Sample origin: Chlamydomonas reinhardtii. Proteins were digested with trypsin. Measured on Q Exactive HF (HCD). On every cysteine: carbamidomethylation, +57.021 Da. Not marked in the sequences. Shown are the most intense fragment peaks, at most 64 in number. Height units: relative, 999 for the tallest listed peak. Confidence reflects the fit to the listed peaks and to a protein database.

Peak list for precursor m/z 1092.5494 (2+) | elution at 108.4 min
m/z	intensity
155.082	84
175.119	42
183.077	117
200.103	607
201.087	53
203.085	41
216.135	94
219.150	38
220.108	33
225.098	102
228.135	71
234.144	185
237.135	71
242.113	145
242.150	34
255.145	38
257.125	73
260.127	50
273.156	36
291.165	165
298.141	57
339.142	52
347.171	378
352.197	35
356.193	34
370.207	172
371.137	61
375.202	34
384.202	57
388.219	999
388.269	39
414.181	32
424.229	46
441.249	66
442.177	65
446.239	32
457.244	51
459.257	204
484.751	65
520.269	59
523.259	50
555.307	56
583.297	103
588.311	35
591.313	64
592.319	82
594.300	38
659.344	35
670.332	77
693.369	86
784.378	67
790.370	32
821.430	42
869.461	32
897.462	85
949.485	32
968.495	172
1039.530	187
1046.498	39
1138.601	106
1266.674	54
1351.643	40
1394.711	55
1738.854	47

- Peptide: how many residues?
  22 residues in total.

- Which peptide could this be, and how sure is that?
  AQFVHSGGLAAVQQMAEAPGSK 99%

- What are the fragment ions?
  155.08 (internal-PG); 183.08 (b2-NH3); 200.10 (b2); 201.09 (internal-AE); 203.09 (internal-MA); 216.14 (y2-H2O); 225.10 (internal-HS); 228.14 (internal-VQ); 234.14 (y2); 237.14 (internal-VH); 242.11 (internal-PGS); 242.15 (internal-GLA); 257.13 (internal-QQ); 273.16 (y3-H2O); 291.17 (y3); 298.14 (internal-EAP); 339.14 (internal-HSGG); 347.17 (b3); 356.19 (internal-VQQ); 370.21 (y4-H2O); 375.20 (internal-QFV); 384.20 (internal-FVH); 388.22 (y4); 441.25 (y5-H2O); 446.24 (b4); 459.26 (y5); 520.27 (b11^2); 555.31 (a5); 583.30 (b5); 659.34 (y7); 670.33 (b6); 784.38 (b8); 790.37 (y8); 869.46 (a9); 897.46 (b9); 968.50 (b10); 1039.53 (b11); 1046.50 (y10); 1138.60 (b12); 1266.67 (b13); 1394.71 (b14); 1738.85 (y18)

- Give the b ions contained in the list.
  b2, b3, b4, b5, b6, b8, b9, b10, b11, b12, b13 and b14.

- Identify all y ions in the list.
  y2, y3, y4, y5, y7, y8, y10 and y18.